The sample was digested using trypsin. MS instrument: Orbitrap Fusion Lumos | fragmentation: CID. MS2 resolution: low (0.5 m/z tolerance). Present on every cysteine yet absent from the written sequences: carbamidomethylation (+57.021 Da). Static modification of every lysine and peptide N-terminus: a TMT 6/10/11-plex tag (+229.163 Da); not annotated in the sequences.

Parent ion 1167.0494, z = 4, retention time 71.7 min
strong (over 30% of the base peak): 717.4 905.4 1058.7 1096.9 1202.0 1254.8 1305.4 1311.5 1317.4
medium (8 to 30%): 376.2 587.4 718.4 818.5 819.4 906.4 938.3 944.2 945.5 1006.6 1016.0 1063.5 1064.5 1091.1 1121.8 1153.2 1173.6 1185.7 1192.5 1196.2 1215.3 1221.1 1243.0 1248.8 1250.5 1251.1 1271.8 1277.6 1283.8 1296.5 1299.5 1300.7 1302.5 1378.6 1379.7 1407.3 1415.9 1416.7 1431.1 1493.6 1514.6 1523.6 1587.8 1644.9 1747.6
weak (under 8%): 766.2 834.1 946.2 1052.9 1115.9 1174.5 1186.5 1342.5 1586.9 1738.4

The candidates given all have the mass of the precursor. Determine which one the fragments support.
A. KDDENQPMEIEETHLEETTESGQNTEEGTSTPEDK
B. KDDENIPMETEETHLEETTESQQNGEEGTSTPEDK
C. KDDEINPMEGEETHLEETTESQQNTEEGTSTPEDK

B, peptide KDDENIPMETEETHLEETTESQQNGEEGTSTPEDK.

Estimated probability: 0.99
Peak identities: 376.2 [y1] | 717.4 [y4] | 818.5 [y5] | 905.4 [y6] | 1006.6 [y7] | 1063.5 [y8] | 1192.5 [y9] | 1378.6 [y11] | 587.4 [b1] | 1173.6 [b6] | 766.2 [b9^2] | 945.5 [b12^2] | 1185.7 [b16^2] | 1250.5 [b17^2] | 834.1 [b17^3] | 1415.9 [b20^2] | 944.2 [b20^3] | 1523.6 [b22^2] | 1016.0 [b22^3] | 1058.7 [b23^3] | 1096.9 [b24^3] | 1202.0 [b27^3] | 718.4 [y4+i] | 819.4 [y5+i] | 906.4 [y6+i] | 1379.7 [y11+i]